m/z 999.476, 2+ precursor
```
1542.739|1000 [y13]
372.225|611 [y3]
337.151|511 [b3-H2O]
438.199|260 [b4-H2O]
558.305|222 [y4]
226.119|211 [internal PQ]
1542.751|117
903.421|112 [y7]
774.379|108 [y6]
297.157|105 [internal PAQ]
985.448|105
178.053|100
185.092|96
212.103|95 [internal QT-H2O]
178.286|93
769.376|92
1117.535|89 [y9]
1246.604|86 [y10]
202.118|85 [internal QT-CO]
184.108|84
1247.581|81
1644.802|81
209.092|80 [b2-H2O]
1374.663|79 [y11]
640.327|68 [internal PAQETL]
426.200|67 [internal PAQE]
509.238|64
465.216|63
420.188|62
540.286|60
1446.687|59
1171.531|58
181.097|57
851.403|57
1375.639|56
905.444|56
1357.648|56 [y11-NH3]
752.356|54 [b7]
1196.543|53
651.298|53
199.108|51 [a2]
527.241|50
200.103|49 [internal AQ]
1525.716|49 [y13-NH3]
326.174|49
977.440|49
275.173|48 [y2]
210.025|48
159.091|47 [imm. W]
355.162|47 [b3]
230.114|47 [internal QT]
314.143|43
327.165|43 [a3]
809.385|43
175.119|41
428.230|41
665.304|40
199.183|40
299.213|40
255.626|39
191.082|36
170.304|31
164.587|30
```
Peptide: EPQTPAQETLESEWPQK
Estimated confidence: 0.99
Alternatives: none found
Share of listed intensity explained: 66%
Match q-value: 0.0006
Taxon: Mus musculus
Order taken from the database: E1-Q3, P5-A6, T9-L10, S12-E13, Q16-K17

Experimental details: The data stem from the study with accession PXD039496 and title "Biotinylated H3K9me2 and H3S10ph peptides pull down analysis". The sample originates from Mus musculus. The sample: strain: EGFP-SSC cell line; material: spermatogonial stem cell lysate; treatment: H3S10ph peptide bait; time: 48 h differentiation co-culture; extract: biotin-streptavidin peptide pull-down, on-bead digest. Digestion of the proteins employed trypsin. Which instrument? Orbitrap Fusion Lumos. Fragments with a clear isotope pattern were recalculated as singly charged ions.